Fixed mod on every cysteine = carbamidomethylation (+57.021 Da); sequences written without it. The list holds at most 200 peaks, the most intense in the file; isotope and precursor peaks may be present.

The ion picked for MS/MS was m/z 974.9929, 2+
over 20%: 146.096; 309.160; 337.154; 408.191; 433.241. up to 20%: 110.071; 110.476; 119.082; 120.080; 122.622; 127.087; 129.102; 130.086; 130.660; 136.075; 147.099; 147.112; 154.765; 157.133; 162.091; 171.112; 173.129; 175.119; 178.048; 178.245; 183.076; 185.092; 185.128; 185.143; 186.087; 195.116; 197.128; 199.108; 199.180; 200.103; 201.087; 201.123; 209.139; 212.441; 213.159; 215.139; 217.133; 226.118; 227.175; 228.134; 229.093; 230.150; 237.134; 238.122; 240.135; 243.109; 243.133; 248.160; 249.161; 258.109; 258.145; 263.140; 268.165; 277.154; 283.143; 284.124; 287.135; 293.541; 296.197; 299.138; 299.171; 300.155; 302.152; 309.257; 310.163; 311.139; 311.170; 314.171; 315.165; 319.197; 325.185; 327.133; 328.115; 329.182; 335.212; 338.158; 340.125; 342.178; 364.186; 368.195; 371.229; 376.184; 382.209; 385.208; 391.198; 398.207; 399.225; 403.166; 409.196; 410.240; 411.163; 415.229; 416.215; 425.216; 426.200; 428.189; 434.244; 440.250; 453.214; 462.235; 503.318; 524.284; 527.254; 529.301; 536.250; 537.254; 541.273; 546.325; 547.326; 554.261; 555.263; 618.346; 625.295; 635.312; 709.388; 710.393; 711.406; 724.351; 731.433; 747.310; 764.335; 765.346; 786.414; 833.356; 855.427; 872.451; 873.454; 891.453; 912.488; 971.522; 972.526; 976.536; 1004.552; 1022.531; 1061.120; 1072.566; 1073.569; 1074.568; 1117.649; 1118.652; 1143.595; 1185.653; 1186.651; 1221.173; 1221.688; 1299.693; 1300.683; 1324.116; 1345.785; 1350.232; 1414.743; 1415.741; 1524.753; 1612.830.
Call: (+26.02)-YFAQNNITVYYINATK
Match confidence: 0.90
Mods: an acetaldehyde adduct on the N-terminus
Monoisotopic mass: 1947.9731 Da
Explained intensity: 62%
Bonds covered: 14 of 15
What each peak is: 120.080 -> F immonium; 129.102 -> y1-H2O; 130.086 -> y1-NH3; 136.075 -> Y immonium; 147.112 -> y1; 162.091 -> a1; 173.129 -> int(TV-CO); 186.087 -> int(NA); 197.128 -> int(IT-H2O); 200.103 -> int(AQ); 201.123 -> int(TV); 215.139 -> int(IT); 228.134 -> int(NI); 229.093 -> int(NN); 230.150 -> y2-H2O; 243.109 -> int(QN); 248.160 -> y2; 249.161 -> int(YI-CO); 263.140 -> int(VY); 277.154 -> int(YI); 287.135 -> int(NAT); 299.138 -> int(YY-CO); 299.171 -> int(INA); 309.160 -> a2; 310.163 -> a2 M+1; 311.170 -> int(NIT-H2O); 319.197 -> y3; 327.133 -> int(YY); 329.182 -> int(NIT); 337.154 -> b2; 338.158 -> b2 M+1; 342.178 -> int(NNI); 364.186 -> int(TVY); 391.198 -> int(YIN); 408.191 -> b3; 409.196 -> b3 M+1; 415.229 -> y4-H2O; 416.215 -> y4-NH3; 426.200 -> int(VYY); 428.189 -> int(AQNN); 433.241 -> y4; 434.244 -> y4 M+1; 462.235 -> int(YINA); 529.301 -> y5-NH3; 536.250 -> b4; 537.254 -> b4 M+1; 546.325 -> y5; 547.326 -> y5 M+1; 554.261 -> int(YYIN); 555.263 -> int(YYIN) M+1; 709.388 -> y6; 710.393 -> y6 M+1; 747.310 -> b6-NH3; 764.335 -> b6; 855.427 -> y7-NH3; 872.451 -> y7; 873.454 -> y7 M+1; 971.522 -> y8; 972.526 -> y8 M+1; 1072.566 -> y9; 1073.569 -> y9 M+1; 1074.568 -> y9 M+2; 1185.653 -> y10; 1186.651 -> y10 M+1; 1299.693 -> y11; 1612.830 -> y14

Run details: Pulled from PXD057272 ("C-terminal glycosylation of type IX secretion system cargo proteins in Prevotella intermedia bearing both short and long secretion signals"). Derived from Prevotella intermedia ATCC 25611 = DSM 20706. Sample conditions: strain: ATCC 25611; medium: brain-heart infusion and tryptic soy broth with hemin, vitamin K and cysteine; time: 24 h growth. Digestion: trypsin. The data come from Orbitrap Fusion Lumos.